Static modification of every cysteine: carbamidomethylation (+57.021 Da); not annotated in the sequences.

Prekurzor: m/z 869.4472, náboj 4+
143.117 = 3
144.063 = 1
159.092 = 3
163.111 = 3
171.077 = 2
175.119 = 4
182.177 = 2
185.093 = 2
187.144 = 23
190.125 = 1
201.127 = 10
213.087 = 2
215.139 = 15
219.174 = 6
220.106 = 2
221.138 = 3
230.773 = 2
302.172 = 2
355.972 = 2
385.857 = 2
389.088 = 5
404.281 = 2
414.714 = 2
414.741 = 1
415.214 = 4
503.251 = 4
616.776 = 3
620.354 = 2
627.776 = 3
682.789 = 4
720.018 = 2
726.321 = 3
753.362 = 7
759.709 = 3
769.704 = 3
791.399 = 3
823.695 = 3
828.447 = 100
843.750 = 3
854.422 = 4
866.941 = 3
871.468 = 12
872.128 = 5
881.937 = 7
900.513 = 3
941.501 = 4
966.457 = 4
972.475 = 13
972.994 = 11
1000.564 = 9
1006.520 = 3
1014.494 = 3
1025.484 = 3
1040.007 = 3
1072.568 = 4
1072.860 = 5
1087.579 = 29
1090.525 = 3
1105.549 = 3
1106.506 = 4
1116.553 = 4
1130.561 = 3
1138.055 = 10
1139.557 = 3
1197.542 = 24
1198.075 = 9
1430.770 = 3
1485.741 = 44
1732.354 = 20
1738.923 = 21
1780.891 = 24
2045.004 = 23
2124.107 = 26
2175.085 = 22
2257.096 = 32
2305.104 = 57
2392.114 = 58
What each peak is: {"175.12": "y1", "414.74": "y7++", "1000.56": "y9", "1087.58": "y10", "1430.77": "y13", "185.09": "b2", "1485.74": "b14", "1780.89": "b17", "972.48": "b18++", "2045.00": "b19", "1138.06": "b21++", "1072.57": "y20-H2O++", "881.94": "b17-H2O++", "1014.49": "b19-NH3++", "2257.10": "b21-H2O", "302.17": "internal TLS", "159.09": "imm W"}
Candidate: SPASERRPLGN[Deamidated]FTAPPTYTETLSTAPLASWVR, probability 65%; SPASER[Deamidated]RPLGNFTAPPTYTETLSTAPLASWVR, probability 5%; SPASERR[Deamidated]PLGNFTAPPTYTETLSTAPLASWVR, probability 5%
The fragments leave the site open.
Measured neutral mass: 3473.760 Da

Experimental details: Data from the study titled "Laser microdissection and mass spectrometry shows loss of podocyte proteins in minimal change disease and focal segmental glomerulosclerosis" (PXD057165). Organism(s): Homo sapiens. Recorded for this sample: material: kidney glomeruli (laser-microdissected, FFPE biopsy); clinical group: primary focal segmental glomerulosclerosis. The enzyme used for digestion was trypsin. Spectrometer: Q Exactive.